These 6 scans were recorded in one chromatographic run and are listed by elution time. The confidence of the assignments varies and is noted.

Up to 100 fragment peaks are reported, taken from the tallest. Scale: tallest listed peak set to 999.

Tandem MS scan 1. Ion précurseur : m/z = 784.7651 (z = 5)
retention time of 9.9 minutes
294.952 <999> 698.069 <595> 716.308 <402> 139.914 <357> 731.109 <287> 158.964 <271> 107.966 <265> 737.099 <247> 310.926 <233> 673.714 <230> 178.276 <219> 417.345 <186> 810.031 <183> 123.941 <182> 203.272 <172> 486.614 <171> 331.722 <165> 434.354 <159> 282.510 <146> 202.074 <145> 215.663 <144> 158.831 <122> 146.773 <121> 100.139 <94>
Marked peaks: -
Assignment: unassigned
Neutral mass: 3918.789 Da

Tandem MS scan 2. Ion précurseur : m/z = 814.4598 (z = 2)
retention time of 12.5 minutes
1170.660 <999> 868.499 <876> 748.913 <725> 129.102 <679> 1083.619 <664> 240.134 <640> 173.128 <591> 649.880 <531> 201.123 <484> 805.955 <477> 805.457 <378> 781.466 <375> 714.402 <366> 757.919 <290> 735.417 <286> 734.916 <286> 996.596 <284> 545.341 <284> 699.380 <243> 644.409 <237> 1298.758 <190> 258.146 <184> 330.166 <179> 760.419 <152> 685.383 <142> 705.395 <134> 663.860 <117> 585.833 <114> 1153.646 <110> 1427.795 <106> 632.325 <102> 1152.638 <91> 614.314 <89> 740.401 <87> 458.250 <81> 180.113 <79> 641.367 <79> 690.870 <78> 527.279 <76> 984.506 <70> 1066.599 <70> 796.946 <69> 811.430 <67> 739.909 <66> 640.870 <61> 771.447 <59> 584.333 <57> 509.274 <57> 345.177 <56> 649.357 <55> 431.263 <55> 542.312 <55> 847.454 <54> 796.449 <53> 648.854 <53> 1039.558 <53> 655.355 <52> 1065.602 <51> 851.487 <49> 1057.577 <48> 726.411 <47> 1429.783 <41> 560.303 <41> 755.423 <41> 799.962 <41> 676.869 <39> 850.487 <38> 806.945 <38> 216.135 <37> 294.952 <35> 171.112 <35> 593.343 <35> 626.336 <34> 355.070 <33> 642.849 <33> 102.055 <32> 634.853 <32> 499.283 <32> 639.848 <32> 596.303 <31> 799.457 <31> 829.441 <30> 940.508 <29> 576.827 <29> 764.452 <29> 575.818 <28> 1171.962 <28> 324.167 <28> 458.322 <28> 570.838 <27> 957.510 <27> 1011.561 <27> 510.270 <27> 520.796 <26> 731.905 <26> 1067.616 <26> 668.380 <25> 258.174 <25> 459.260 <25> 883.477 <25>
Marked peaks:
- immonium E, 102.055
- AV internal, 171.112
- a2, 173.128
- b2, 201.123
- KS internal, 216.135
- EK-18 internal, 240.134
- EK internal, 258.146
- SHV internal, 324.167
- b3, 330.166
- EKS internal, 345.177
- KSSK internal, 431.263
- b5-18, 527.279
- y10(2+), 542.312
- y5, 545.341
- y11-18(2+), 576.827
- y11(2+), 585.833
- b6-18, 614.314
- b6, 632.325
- y12-18(2+), 640.870
- y12-17(2+), 641.367
- y6, 644.409
- y12(2+), 649.880
- b12(2+), 663.860
- b13-17(2+), 690.870
- b13(2+), 699.380
- y13-18(2+), 705.395
- y13(2+), 714.402
- b14-18(2+), 739.909
- b14-17(2+), 740.401
- b14(2+), 748.913
- b7, 760.419
- y7, 781.466
- precursor-18(2+), 805.457
- precursor-18(2+) isotope, 805.955
- b8-18, 829.441
- b8, 847.454
- y8-18, 850.487
- y8, 868.499
- b9, 984.506
- y9, 996.596
- y10-17, 1066.599
- y10, 1083.619
- y11-18, 1152.638
- y11-18 isotope, 1153.646
- y11, 1170.660
- y12, 1298.758
- y13, 1427.795
Assignment: SLEKSSKSHVSRAVL
Assignment confidence: 99%
Formula: C69H122N22O23
Theoretical neutral mass: 1626.9053 Da
From protein: Lipopolysaccharide-responsive and beige-like anchor protein (Lrba, Q9ESE1)
Neutral mass: 1626.905 Da

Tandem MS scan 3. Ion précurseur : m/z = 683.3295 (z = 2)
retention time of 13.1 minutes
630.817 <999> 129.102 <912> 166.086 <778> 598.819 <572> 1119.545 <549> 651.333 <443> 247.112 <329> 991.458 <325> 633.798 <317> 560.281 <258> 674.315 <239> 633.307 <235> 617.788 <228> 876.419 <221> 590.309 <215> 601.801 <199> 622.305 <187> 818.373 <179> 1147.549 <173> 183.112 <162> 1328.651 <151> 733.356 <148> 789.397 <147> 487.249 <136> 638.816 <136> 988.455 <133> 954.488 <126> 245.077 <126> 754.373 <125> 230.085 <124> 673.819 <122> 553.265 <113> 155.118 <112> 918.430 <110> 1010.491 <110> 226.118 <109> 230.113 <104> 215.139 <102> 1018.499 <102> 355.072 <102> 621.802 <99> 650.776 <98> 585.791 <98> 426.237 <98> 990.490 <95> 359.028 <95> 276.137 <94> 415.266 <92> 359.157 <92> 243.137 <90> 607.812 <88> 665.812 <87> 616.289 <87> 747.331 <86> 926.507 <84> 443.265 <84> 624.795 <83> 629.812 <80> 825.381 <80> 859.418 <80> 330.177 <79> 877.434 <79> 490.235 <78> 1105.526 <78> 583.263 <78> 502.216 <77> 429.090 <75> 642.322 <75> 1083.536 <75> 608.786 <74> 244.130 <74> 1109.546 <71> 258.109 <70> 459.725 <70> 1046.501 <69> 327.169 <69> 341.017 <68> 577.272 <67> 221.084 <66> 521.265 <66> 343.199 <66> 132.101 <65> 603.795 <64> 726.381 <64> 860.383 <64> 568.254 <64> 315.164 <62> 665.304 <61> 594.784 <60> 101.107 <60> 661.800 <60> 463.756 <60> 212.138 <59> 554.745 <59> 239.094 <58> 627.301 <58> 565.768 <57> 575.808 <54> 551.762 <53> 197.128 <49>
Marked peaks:
- immonium K, 101.107
- y1, 132.101
- b2-64, 183.112
- SGV-18 internal, 226.118
- y2-18, 243.137
- SGV internal, 244.130
- b2, 247.112
- DSGV internal, 359.157
- b4-64, 426.237
- b4, 490.235
- KEDE internal, 502.216
- y10-17(2+), 551.762
- b10(2+), 553.265
- y10(2+), 560.281
- b5, 577.272
- y11-64(2+), 601.801
- b11-18(2+), 608.786
- y5-17, 616.289
- b11(2+), 617.788
- y11-18(2+), 624.795
- y5, 633.307
- y11(2+), 633.798
- precursor-64(2+), 651.333
- precursor-18(2+), 674.315
- b7, 733.356
- y7, 789.397
- y8-17, 859.418
- y8, 876.419
- b9, 990.490
- y9, 991.458
- b10, 1105.526
- y10, 1119.545
Assignment: VM(ox)KDSGVKEDEL
Assignment confidence: 98%
Formula: C56H96N14O23S
Theoretical neutral mass: 1364.6493 Da
From protein: Lipopolysaccharide-responsive and beige-like anchor protein (Lrba, Q9ESE1)
Neutral mass: 1364.644 Da

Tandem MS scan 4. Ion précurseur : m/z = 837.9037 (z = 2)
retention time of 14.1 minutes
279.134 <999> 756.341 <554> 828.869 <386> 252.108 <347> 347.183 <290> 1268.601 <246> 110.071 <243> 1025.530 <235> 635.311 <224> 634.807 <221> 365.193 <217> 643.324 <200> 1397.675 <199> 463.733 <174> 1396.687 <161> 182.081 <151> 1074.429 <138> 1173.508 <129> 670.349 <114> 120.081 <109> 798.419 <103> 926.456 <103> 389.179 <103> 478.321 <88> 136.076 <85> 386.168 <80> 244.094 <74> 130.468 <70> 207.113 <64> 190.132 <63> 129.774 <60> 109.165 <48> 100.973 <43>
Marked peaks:
- immonium H, 110.071
- immonium Y, 136.076
- y1, 182.081
- QD internal, 244.094
- b2, 252.108
- y2, 279.134
- b3-18, 347.183
- b3, 365.193
- y3-18, 389.179
- b9(2+), 463.733
- b12(2+), 634.807
- b12(2+) isotope, 635.311
- b6, 670.349
- b9, 926.456
- b10, 1025.530
- b12, 1268.601
- b13, 1396.687
Assignment: HNLPAHQGAVQDQPY
Assignment confidence: 99%
Formula: C73H107N23O23
Theoretical neutral mass: 1673.7910 Da
From protein: Lipopolysaccharide-responsive and beige-like anchor protein (Lrba, Q9ESE1)
Neutral mass: 1673.793 Da

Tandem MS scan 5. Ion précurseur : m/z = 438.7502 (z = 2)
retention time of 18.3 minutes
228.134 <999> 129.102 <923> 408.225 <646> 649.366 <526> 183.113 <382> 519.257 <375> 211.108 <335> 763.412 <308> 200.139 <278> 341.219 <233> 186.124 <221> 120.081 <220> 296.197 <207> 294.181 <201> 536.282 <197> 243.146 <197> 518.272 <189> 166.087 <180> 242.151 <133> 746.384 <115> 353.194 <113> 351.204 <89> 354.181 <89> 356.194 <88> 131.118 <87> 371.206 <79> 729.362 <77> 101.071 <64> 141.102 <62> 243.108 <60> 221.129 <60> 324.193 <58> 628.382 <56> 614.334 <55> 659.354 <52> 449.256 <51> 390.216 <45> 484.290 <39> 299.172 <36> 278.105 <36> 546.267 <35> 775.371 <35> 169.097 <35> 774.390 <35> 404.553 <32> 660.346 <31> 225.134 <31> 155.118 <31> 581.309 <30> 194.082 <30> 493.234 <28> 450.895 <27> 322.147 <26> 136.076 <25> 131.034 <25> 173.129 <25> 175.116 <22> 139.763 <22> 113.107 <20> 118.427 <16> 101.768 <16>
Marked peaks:
- immonium Q, 101.071
- immonium F, 120.081
- y1, 166.087
- GK internal, 186.124
- a2, 200.139
- b2-17, 211.108
- b2, 228.134
- LQ internal, 242.151
- QGG internal, 243.108
- GGK internal, 243.146
- y2, 294.181
- LQG internal, 299.172
- b3-17, 324.193
- b3, 341.219
- y3, 351.204
- NLQ internal, 356.194
- QGGK internal, 371.206
- y4-18, 390.216
- y4, 408.225
- y5-17, 519.257
- y5, 536.282
- y6, 649.366
- y7-17, 746.384
- y7, 763.412
Assignment: LNLQGGKF
Assignment confidence: 99%
Formula: C40H65N11O11
Theoretical neutral mass: 875.4865 Da
From protein: Lipopolysaccharide-responsive and beige-like anchor protein (Lrba, Q9ESE1)
Neutral mass: 875.486 Da

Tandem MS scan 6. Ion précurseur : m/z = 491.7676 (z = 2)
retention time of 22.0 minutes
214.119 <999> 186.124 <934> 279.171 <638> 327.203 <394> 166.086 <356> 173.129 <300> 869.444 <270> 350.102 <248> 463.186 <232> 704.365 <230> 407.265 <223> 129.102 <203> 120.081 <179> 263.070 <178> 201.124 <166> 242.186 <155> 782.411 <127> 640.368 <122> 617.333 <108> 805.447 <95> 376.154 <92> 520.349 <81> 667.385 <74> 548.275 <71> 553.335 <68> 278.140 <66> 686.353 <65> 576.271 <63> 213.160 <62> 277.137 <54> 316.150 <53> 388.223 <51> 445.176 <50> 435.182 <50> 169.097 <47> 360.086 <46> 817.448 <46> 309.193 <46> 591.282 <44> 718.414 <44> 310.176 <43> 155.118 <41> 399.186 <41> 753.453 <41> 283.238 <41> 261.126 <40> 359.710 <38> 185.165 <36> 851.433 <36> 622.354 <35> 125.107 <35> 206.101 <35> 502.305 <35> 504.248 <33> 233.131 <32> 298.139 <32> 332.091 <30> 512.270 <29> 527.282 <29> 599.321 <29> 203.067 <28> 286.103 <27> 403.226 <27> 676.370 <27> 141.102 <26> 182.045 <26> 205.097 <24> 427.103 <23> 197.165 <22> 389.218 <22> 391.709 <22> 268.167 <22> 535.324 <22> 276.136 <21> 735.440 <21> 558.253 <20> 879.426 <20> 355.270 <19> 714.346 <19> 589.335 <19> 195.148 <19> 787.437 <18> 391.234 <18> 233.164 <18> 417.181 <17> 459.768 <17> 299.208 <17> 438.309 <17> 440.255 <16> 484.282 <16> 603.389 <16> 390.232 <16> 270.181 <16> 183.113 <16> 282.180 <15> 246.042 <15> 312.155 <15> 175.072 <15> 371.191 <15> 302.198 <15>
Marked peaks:
- immonium F, 120.081
- y1, 166.086
- a2, 173.129
- b2-18, 183.113
- b2, 201.124
- y2, 279.171
- b3-18, 298.139
- b3, 316.150
- SDM(ox)-18 internal, 332.091
- SDM(ox) internal, 350.102
- IKL internal, 355.270
- y6-64(2+), 359.710
- DM(ox)I internal, 376.154
- y6(2+), 391.709
- b4-64, 399.186
- y3, 407.265
- b4-18, 445.176
- precursor-64(2+), 459.768
- b4, 463.186
- M(ox)IKL internal, 502.305
- DM(ox)IK internal, 504.248
- b5-64, 512.270
- y4, 520.349
- a5, 548.275
- b5, 576.271
- y5-64, 603.389
- b6-64, 640.368
- y5, 667.385
- a6, 676.370
- b6-18, 686.353
- b6, 704.365
- y6-64, 718.414
- b7-64, 753.453
- y6, 782.411
- y7-64, 805.447
- b7, 817.448
- y7-18, 851.433
- y7, 869.444
Assignment: LSDM(ox)IKLF
Assignment confidence: 99%
Formula: C45H75N9O13S
Theoretical neutral mass: 981.5205 Da
Neutral mass: 981.521 Da

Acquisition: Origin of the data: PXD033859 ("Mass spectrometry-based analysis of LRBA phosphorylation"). Species sampled: Mus musculus. Myc-tagged LRBA was overexpressed with the vasopressin V2 receptor in HEK293T cells and treated with the V2R agonist dDAVP or vehicle. LRBA was pulled down, gel-separated and digested with different proteases to map phosphorylation sites. Recorded for this sample: strain: HEK293T; extract: chymotrypsin digest. The proteins were cleaved with chymotrypsin. For these measurements the instrument was Orbitrap Fusion Lumos.